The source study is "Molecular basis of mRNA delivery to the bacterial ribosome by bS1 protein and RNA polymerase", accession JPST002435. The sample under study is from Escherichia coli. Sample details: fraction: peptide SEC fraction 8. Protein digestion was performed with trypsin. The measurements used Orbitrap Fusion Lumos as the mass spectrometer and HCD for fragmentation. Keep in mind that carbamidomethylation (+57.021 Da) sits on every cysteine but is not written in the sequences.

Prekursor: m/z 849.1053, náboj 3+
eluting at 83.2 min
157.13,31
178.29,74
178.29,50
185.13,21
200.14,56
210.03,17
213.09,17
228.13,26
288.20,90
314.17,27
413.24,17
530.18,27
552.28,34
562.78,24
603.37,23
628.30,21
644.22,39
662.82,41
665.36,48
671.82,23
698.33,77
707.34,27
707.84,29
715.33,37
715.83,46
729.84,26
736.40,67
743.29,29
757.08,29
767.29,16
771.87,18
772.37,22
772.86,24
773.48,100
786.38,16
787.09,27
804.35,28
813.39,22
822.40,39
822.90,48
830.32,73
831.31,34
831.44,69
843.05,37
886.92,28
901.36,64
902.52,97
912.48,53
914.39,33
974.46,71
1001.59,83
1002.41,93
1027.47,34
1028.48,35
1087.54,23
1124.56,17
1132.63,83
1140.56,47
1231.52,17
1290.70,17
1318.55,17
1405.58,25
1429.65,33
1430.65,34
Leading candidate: ALEVADKANPDMSAMVEGIELTLK
Estimated probability: 0.99
PTMs: none; Monoisotopic mass: 2544.2815 Da; Precursor error: +4.9 ppm; Intensity explained: 38%; Protein: Protein GrpE (grpE, Q7ABI1); Order not shown by the fragments: A1-L2, A5-N9, P10-D11, G18-I19, E20-K24
What each peak is:
157.13,31 "a2"
178.29,74 "unassigned"
178.29,50 "unassigned"
185.13,21 "b2"
200.14,56 "unassigned"
210.03,17 "unassigned"
213.09,17 "unassigned"
228.13,26 "unassigned"
288.20,90 "unassigned"
314.17,27 "b3"
413.24,17 "b4"
530.18,27 "unassigned"
552.28,34 "unassigned"
562.78,24 "b11^2+"
603.37,23 "y5"
628.30,21 "b12^2+"
644.22,39 "unassigned"
662.82,41 "b13-H2O^2+"
665.36,48 "unassigned"
671.82,23 "b13^2+"
698.33,77 "b14-H2O^2+"
707.34,27 "b14^2+"
707.84,29 "b14^2+ M+1"
715.33,37 "unassigned"
715.83,46 "unassigned"
729.84,26 "unassigned"
736.40,67 "unassigned"
743.29,29 "unassigned"
757.08,29 "unassigned"
767.29,16 "unassigned"
771.87,18 "unassigned"
772.37,22 "unassigned"
772.86,24 "b15^2+"
773.48,100 "y7"
786.38,16 "unassigned"
787.09,27 "unassigned"
804.35,28 "unassigned"
813.39,22 "b16-H2O^2+"
822.40,39 "b16^2+"
822.90,48 "b16^2+ M+1"
830.32,73 "unassigned"
831.31,34 "unassigned"
831.44,69 "unassigned"
843.05,37 "unassigned"
886.92,28 "b17^2+"
901.36,64 "unassigned"
902.52,97 "y8"
912.48,53 "b9"
914.39,33 "unassigned"
974.46,71 "unassigned"
1001.59,83 "y9"
1002.41,93 "unassigned"
1027.47,34 "unassigned"
1028.48,35 "unassigned"
1087.54,23 "unassigned"
1124.56,17 "b11"
1132.63,83 "y10"
1140.56,47 "unassigned"
1231.52,17 "unassigned"
1290.70,17 "y12"
1318.55,17 "unassigned"
1405.58,25 "unassigned"
1429.65,33 "unassigned"
1430.65,34 "unassigned"